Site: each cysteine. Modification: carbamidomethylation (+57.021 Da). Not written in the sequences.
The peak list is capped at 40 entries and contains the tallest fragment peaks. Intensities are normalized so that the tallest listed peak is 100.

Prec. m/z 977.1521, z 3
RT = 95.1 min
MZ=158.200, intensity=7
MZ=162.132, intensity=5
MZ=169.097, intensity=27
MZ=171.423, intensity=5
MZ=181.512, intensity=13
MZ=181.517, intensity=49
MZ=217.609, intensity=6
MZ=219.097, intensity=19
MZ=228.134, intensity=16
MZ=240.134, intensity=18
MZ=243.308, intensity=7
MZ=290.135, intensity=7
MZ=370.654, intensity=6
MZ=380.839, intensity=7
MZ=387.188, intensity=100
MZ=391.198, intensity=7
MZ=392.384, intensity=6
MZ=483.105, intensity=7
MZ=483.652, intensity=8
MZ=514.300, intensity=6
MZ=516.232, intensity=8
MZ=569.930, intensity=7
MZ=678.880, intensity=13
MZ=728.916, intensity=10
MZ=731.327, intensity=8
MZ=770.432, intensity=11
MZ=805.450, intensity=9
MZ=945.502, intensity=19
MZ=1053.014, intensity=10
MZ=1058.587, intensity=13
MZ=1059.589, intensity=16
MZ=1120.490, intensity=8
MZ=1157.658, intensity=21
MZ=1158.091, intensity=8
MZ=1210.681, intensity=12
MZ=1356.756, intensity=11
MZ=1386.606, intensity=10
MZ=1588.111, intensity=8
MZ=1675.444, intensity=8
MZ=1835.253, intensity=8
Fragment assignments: 219.097: y(2) +AE; 290.135: y(3) +A; 387.188: y(4) +P; 516.232: y(5) +E; 228.134: b(2) +IN; 391.198: b(3) +Y; 945.502: b(8); 1058.587: b(9) +L; 1157.658: b(10) +V; 1356.756: b(12) +QA; 169.097: int(PA); 240.134: int(PAA); 1059.589: b(9) M+1
Putative IDs:
#1 INYLQLEALVQAVTAADQTGEGGAEPAAE 90%
Mods: none
Elemental formula: C126H201N33O47
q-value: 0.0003
Order taken from the database: I1-N2, L4-A8, Q11-A12, V13-A24, A28-E29

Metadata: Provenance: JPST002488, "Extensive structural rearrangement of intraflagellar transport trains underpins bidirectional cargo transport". The sample analysed here came from Chlamydomonas reinhardtii. The sample: strain: CC-4422 (dhc1b-3, mt+); genotype: dhc1b-3 temperature-sensitive dynein-2 heavy chain mutant; material: cilia; treatment: 34 °C for 10 hours, in situ DSSO cross-linking; medium: Tris-acetate-phosphate (TAP); extract: DSSO cross-linked peptides, size exclusion chromatography fraction; fraction: SEC B2. Digest: trypsin. Recorded on Orbitrap Eclipse.